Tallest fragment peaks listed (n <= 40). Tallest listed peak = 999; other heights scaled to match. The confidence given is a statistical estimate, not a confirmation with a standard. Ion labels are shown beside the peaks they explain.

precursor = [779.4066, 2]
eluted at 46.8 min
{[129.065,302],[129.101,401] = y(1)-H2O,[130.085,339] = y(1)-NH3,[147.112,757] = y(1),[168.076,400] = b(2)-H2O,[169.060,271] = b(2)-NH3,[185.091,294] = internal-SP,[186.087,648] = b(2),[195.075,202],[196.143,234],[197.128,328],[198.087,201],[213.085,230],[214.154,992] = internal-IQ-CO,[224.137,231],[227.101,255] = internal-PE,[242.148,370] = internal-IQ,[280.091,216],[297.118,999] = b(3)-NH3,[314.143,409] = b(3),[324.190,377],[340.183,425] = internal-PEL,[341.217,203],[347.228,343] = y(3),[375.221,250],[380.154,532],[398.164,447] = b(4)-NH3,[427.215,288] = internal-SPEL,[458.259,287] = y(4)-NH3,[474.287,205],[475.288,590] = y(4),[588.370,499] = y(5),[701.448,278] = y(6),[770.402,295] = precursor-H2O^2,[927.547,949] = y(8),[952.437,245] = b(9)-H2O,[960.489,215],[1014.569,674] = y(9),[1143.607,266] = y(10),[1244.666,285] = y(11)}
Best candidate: QGQTESPELIQSIK
Certainty: near certain
Modified residues: none; Formula: C66H112N18O25; Monoisotopic mass: 1556.8046 Da; Mass error: -3.8 ppm; Precursor neutral mass: 1556.799 Da

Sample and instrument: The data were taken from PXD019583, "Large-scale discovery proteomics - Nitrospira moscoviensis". Species: Nitrospira moscoviensis. enzyme=trypsin. The instrument used was Q Exactive.